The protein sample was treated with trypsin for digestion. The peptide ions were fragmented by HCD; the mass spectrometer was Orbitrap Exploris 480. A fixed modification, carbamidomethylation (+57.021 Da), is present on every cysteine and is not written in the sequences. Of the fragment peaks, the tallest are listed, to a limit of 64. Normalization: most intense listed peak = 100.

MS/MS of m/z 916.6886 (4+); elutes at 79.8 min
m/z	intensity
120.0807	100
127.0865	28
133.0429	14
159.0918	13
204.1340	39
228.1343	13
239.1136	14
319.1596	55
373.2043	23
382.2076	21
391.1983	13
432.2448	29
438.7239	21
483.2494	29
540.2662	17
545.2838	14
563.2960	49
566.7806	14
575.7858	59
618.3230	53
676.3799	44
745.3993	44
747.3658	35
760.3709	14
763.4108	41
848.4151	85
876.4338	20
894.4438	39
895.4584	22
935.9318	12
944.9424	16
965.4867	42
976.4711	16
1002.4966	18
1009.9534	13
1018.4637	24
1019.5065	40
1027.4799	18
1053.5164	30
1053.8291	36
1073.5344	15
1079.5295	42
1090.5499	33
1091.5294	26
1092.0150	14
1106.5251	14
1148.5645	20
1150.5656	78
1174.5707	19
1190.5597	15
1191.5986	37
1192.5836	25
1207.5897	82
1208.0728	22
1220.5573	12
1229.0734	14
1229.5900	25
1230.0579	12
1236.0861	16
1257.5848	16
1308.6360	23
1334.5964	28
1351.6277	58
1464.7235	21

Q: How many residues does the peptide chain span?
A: 34 residues long.

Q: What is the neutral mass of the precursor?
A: 3662.725 Da, calculated as (m/z − 1.00728) × 4.

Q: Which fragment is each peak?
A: 120.08 -> imm F, 133.04 -> imm C(cam), 159.09 -> imm W, 204.13 -> y2, 239.11 -> b2, 319.16 -> y3, 373.20 -> b8-H2O++, 382.21 -> b8++, 432.24 -> y4, 438.72 -> b9-H2O++, 483.25 -> b10++, 540.27 -> b11++, 545.28 -> b6-H2O, 563.30 -> b6, 566.78 -> b12-H2O++, 575.79 -> b12++, 618.32 -> y5, 676.38 -> b7, 745.40 -> b8-H2O, 747.37 -> y6, 760.37 -> b16++, 763.41 -> b8, 848.42 -> y7, 876.43 -> b9-H2O, 894.44 -> b9, 944.94 -> b20-NH3++, 965.49 -> b10, 1002.50 -> y8-NH3, 1018.46 -> b21-NH3++, 1019.51 -> y8, 1073.53 -> y9-NH3, 1079.53 -> b11, 1090.55 -> y9, 1150.57 -> b12, 1174.57 -> y10-NH3, 1190.56 -> b13-NH3, 1191.60 -> y10, 1207.59 -> b13, 1220.56 -> y21-NH3++, 1229.07 -> y21++, 1257.58 -> y22++, 1334.60 -> y11-NH3, 1351.63 -> y11, 1464.72 -> y12

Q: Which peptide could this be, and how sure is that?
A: HTGPGILSMANAGPNTNGSQFFICTAK[+43.0058]TEWLDGK (0.90)

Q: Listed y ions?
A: y2, y3, y4, y5, y6, y7, y8, y9, y10, y11, y12, y21 and y22.

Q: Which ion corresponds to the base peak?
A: m/z 120.0807: imm F, the immonium ion of phenylalanine.